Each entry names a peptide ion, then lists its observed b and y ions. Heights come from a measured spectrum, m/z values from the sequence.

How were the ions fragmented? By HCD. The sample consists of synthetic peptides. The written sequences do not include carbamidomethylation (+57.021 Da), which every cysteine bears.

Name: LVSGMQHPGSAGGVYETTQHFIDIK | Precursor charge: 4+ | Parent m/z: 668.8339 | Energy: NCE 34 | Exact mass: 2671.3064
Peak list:
	[147.113] 60 (y1+)
	[213.160] 54 (b2+)
	[258.150] 2 (y6+++)
	[260.197] 100 (y2+)
	[300.192] 5 (b3+)
	[357.213] 4 (b4+)
	[375.224] 20 (y3+)
	[377.189] 2 (b7++)
	[386.721] 6 (y6++)
	[488.308] 11 (y4+)
	[501.274] 3 (y8++)
	[551.798] 7 (y9++)
	[589.297] 4 (y16+++)
	[616.312] 4 (b6+)
	[616.320] 4 (y10++)
	[635.376] 18 (y5+)
	[697.851] 8 (y11++)
	[747.385] 2 (y12++)
	[772.435] 25 (y6+)
	[804.407] 4 (y14++)
	[820.725] 11 (y23+++)
	[839.925] 2 (y15++)
	[900.494] 8 (y7+)
	[911.952] 7 (y17++)
	[960.479] 36 (y18++)
	[1001.541] 17 (y8+)
	[1029.008] 3 (y19++)
	[1102.589] 21 (y9+)
	[1231.632] 19 (y10+)
	[1394.695] 22 (y11+)
	[1550.785] 2 (y13+)

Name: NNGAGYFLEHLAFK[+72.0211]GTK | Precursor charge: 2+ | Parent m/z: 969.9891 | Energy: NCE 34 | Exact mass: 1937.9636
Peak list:
	[147.113] 42 (y1+)
	[229.093] 82 (b2+)
	[248.160] 18 (y2+)
	[286.115] 75 (b3+)
	[305.182] 73 (y3+)
	[357.152] 15 (b4+)
	[414.173] 9 (b5+)
	[487.277] 7 (y8++)
	[505.298] 62 (y4+)
	[577.237] 5 (b6+)
	[652.366] 57 (y5+)
	[681.874] 13 (y11++)
	[723.404] 100 (y6+)
	[763.406] 9 (y12++)
	[791.917] 7 (y13++)
	[827.435] 22 (y14++)
	[836.488] 65 (y7+)
	[846.412] 6 (b15++)
	[855.946] 24 (y15++)
	[912.968] 13 (y16++)
	[973.547] 98 (y8+)
	[1102.589] 73 (y9+)
	[1103.490] 14 (b10+)
	[1215.673] 77 (y10+)
	[1287.612] 20 (b12+)
	[1362.742] 81 (y11+)
	[1434.680] 10 (b13+)
	[1525.805] 22 (y12+)
	[1582.826] 51 (y13+)
	[1653.864] 11 (y14+)
	[1710.885] 12 (y15+)

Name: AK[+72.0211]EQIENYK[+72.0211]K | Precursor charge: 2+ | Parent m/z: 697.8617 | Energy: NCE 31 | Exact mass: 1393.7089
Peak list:
	[147.113] 60 (y1+)
	[272.160] 100 (b2+)
	[347.229] 33 (y2+)
	[377.193] 1 (y5++)
	[401.203] 38 (b3+)
	[624.335] 21 (y4+)
	[624.809] 6 (b9++)
	[642.346] 12 (b5+)
	[753.378] 18 (y5+)
	[771.388] 1 (b6+)
	[866.462] 30 (y6+)
	[994.520] 12 (y7+)
	[1048.495] 3 (b8+)
	[1123.563] 54 (y8+)

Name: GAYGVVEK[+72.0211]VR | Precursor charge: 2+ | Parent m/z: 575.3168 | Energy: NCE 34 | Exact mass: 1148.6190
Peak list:
	[129.066] 4 (b2+)
	[175.119] 16 (y1+)
	[274.187] 9 (y2+)
	[292.129] 8 (b3+)
	[349.151] 16 (b4+)
	[351.711] 2 (y5++)
	[401.245] 5 (y6++)
	[448.219] 4 (b5+)
	[474.303] 17 (y3+)
	[603.346] 41 (y4+)
	[702.414] 100 (y5+)
	[801.483] 25 (y6+)
	[858.504] 76 (y7+)
	[1021.568] 9 (y8+)

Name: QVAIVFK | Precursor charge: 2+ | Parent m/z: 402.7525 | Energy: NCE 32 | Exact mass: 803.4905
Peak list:
	[147.113] 91 (y1+)
	[228.134] 11 (b2+)
	[253.670] 3 (y4++)
	[289.189] 4 (y5++)
	[294.181] 100 (y2+)
	[299.171] 3 (b3+)
	[338.723] 1 (y6++)
	[393.250] 89 (y3+)
	[412.255] 5 (b4+)
	[506.334] 17 (y4+)
	[577.371] 73 (y5+)
	[658.392] 2 (b6+)
	[676.439] 7 (y6+)

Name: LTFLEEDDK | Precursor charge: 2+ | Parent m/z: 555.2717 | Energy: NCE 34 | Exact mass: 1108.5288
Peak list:
	[147.113] 19 (y1+)
	[215.139] 31 (b2+)
	[262.140] 35 (y2+)
	[362.207] 4 (b3+)
	[377.167] 27 (y3+)
	[448.206] 4 (y7++)
	[506.209] 30 (y4+)
	[635.252] 59 (y5+)
	[748.336] 62 (y6+)
	[848.404] 5 (b7+)
	[895.404] 100 (y7+)
	[996.452] 35 (y8+)

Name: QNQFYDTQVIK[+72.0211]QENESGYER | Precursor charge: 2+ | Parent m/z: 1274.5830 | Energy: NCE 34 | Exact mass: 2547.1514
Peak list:
	[175.119] 65 (y1+)
	[243.109] 83 (b2+)
	[304.162] 15 (y2+)
	[371.167] 55 (b3+)
	[518.236] 17 (b4+)
	[524.246] 29 (y4+)
	[611.278] 59 (y5+)
	[740.321] 21 (y6+)
	[854.364] 50 (y7+)
	[983.406] 50 (y8+)
	[1111.465] 74 (y9+)
	[1311.581] 100 (y10+)
	[1424.665] 79 (y11+)
	[1523.734] 32 (y12+)
	[1752.840] 31 (y14+)

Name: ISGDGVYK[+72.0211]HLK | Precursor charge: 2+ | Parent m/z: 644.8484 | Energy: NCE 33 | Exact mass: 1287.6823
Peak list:
	[147.113] 100 (y1+)
	[201.123] 23 (b2+)
	[258.145] 46 (b3+)
	[260.197] 41 (y2+)
	[397.256] 25 (y3+)
	[588.306] 12 (y10++)
	[597.372] 15 (y4+)
	[760.435] 39 (y5+)
	[916.525] 28 (y7+)
	[1031.552] 10 (y8+)
	[1088.573] 25 (y9+)
	[1175.605] 32 (y10+)

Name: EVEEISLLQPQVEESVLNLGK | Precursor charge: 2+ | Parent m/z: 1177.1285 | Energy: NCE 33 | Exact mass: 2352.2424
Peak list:
	[147.113] 3 (y1+)
	[204.134] 10 (y2+)
	[229.118] 16 (b2+)
	[317.218] 8 (y3+)
	[358.161] 30 (b3+)
	[431.261] 16 (y4+)
	[487.203] 34 (b4+)
	[544.345] 20 (y5+)
	[600.288] 15 (b5+)
	[643.414] 8 (y6+)
	[656.859] 1 (y12++)
	[687.320] 14 (b6+)
	[730.446] 14 (y7+)
	[800.404] 9 (b7+)
	[859.488] 8 (y8+)
	[913.488] 5 (b8+)
	[988.531] 12 (y9+)
	[1087.599] 6 (y10+)
	[1215.658] 3 (y11+)
	[1312.711] 100 (y12+)
	[1440.769] 13 (y13+)
	[1553.853] 14 (y14+)
	[1666.937] 4 (y15+)
	[1753.969] 9 (y16+)

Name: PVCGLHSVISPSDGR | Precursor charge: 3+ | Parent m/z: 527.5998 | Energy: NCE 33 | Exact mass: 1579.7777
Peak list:
	[175.119] 69 (y1+)
	[197.128] 28 (b2+)
	[232.140] 75 (y2+)
	[266.130] 18 (y5++)
	[309.646] 3 (y6++)
	[332.665] 47 (b6++)
	[347.167] 3 (y3+)
	[357.159] 6 (b3+)
	[376.181] 61 (b7++)
	[414.181] 9 (b4+)
	[425.716] 15 (b8++)
	[434.199] 12 (y4+)
	[482.258] 6 (b9++)
	[527.265] 8 (b5+)
	[527.767] 8 (y10++)
	[531.252] 65 (y5+)
	[618.284] 100 (y6+)
	[664.324] 8 (b6+)
	[692.836] 22 (y13++)
	[731.368] 75 (y7+)
	[742.370] 13 (y14++)
	[751.356] 7 (b7+)
	[830.437] 34 (y8+)
	[850.424] 10 (b8+)
	[917.469] 46 (y9+)
	[963.508] 3 (b9+)
	[1054.528] 11 (y10+)

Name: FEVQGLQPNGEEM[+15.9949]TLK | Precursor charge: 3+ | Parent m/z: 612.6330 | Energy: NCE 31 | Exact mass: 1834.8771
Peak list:
	[147.113] 100 (y1+)
	[260.197] 7 (y2+)
	[277.118] 89 (b2+)
	[361.245] 12 (y3+)
	[376.187] 31 (b3+)
	[469.218] 5 (y8++)
	[504.245] 34 (b4+)
	[508.280] 19 (y4+)
	[517.745] 73 (y9++)
	[561.267] 55 (b5+)
	[637.323] 27 (y5+)
	[638.316] 19 (y11++)
	[666.827] 2 (y12++)
	[674.351] 31 (b6+)
	[766.365] 15 (y6+)
	[802.409] 25 (b7+)
	[823.387] 43 (y7+)
	[937.430] 23 (y8+)
	[1034.482] 69 (y9+)
	[1332.646] 3 (y12+)

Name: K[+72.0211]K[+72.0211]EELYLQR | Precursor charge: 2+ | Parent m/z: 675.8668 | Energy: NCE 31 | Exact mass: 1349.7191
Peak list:
	[175.119] 31 (y1+)
	[303.178] 19 (y2+)
	[330.166] 7 (b4++)
	[401.239] 42 (b2+)
	[416.262] 24 (y3+)
	[530.282] 17 (b3+)
	[575.809] 3 (y8++)
	[579.325] 31 (y4+)
	[659.325] 14 (b4+)
	[692.409] 18 (y5+)
	[772.409] 4 (b5+)
	[821.452] 28 (y6+)
	[935.472] 2 (b6+)
	[950.494] 100 (y7+)
	[1048.556] 1 (b7+)
	[1150.610] 30 (y8+)

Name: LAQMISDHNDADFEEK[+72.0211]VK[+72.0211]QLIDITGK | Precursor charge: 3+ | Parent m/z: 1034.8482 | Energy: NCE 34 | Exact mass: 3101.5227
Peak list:
	[147.113] 24 (y1+)
	[185.128] 14 (b2+)
	[204.134] 57 (y2+)
	[305.182] 100 (y3+)
	[313.187] 37 (b3+)
	[418.266] 22 (y4+)
	[444.228] 14 (b4+)
	[533.293] 85 (y5+)
	[646.377] 47 (y6+)
	[759.461] 34 (y7+)
	[887.520] 37 (y8+)
	[896.429] 10 (b8+)
	[1087.636] 67 (y9+)
	[1125.499] 12 (b10+)
	[1186.704] 41 (y10+)
	[1196.536] 23 (b11+)
	[1311.563] 51 (b12+)
	[1386.820] 9 (y11+)
	[1458.632] 19 (b13+)
	[1515.863] 9 (y12+)
	[1587.674] 16 (b14+)
	[1716.717] 42 (b15+)
	[1916.833] 10 (b16+)

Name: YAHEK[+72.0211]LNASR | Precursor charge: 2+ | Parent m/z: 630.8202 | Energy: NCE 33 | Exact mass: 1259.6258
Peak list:
	[175.119] 6 (y1+)
	[235.108] 2 (b2+)
	[333.188] 4 (y3+)
	[372.167] 21 (b3+)
	[447.231] 11 (y4+)
	[501.209] 6 (b4+)
	[513.770] 100 (y8++)
	[549.289] 18 (y9++)
	[560.315] 18 (y5+)
	[760.431] 32 (y6+)
	[889.474] 51 (y7+)
	[1026.533] 13 (y8+)